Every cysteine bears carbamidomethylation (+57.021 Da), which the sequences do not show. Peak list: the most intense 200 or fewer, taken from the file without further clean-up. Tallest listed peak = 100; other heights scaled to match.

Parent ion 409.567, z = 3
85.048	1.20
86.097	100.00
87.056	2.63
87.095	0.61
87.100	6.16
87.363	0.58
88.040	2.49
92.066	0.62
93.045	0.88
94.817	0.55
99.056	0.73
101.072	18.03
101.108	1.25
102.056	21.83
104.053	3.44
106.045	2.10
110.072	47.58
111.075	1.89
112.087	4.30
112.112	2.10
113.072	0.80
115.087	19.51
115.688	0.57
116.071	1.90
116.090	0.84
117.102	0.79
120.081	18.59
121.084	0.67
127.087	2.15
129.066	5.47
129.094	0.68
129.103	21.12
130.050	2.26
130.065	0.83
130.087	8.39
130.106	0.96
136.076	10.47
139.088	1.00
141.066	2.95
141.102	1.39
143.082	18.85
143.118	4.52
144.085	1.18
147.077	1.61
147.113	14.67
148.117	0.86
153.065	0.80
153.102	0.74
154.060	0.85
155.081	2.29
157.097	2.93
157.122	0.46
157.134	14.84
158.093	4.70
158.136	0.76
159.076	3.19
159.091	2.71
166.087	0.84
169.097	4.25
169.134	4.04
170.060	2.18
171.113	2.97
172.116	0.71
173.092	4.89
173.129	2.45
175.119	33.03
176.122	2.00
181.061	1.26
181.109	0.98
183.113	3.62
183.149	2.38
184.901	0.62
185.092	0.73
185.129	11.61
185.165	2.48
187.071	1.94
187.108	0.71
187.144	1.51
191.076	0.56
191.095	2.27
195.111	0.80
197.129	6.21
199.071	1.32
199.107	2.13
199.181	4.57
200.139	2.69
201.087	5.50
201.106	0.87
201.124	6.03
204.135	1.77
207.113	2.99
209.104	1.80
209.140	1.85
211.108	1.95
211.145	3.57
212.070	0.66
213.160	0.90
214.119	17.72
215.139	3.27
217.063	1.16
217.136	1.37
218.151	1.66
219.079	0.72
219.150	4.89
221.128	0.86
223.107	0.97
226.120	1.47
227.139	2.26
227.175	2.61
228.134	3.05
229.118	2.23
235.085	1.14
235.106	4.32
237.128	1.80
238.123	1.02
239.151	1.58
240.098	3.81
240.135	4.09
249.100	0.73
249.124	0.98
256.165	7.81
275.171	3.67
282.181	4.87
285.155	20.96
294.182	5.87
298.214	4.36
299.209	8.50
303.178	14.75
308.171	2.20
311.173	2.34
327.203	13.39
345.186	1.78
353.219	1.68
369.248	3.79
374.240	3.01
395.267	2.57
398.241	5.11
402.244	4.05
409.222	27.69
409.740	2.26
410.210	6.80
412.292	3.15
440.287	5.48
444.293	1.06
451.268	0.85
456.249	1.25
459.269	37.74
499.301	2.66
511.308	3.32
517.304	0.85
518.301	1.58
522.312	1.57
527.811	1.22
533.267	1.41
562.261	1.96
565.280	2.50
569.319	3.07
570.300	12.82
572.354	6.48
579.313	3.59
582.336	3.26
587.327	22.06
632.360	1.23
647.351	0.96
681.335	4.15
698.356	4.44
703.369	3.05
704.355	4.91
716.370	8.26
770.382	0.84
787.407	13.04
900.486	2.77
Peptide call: AAALLAEQGVQR (firm)
Mods: none
Chemical formula: C52H91N17O17
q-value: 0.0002
From protein: SnoaL-like domain-containing protein (SRIMR7_02430, A0ABY3YUI3)
Position in protein: 71-82
Species: Streptomyces rimosus
Order not fixed by the main ion series: none
Fragment matches: 86.097 = imm L/I, 459.269 = y(4), 175.119 = y(1), 587.327 = y(5), 102.056 = imm E, 129.103 = GV-CO internal, 285.155 = QGV internal, 115.087 = a(2), 143.082 = b(2), 101.072 = imm Q, 214.119 = b(3), 157.134 = AL-CO internal, 303.178 = y(2), 327.203 = b(4), 787.407 = y(7), 570.300 = y(5)-NH3, 185.129 = AL internal, 299.209 = a(4), 716.370 = y(6), 256.165 = AAL internal, 87.100 = imm L/I isotope, 201.087 = AE internal, 440.287 = b(5), 173.092 = AE-CO internal, 158.093 = y(1)-NH3, 199.181 = LL-CO internal, 698.356 = y(6)-H2O, 298.214 = ALL internal, 112.087 = imm R-NH3, 402.244 = y(3), 369.248 = AALL internal, 412.292 = a(5), 569.319 = y(11)-H2O++, 228.134 = VQ internal, 157.097 = GV internal, 900.486 = y(8), 200.139 = VQ-CO internal, 227.175 = LL internal, 176.122 = y(1) isotope, 144.085 = b(2) isotope, 116.090 = a(2) isotope, 770.382 = y(7)-NH3, 158.136 = AL-CO internal isotope

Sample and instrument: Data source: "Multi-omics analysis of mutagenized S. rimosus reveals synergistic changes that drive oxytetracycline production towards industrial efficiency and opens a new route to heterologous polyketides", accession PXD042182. The biological source of the sample is Streptomyces rimosus subsp. rimosus. Sample details: material: cells. Cleaved with trypsin. Acquisition instrument: Q Exactive HF. Fragment peaks have been charge-reduced to 1+ wherever their charge could be determined.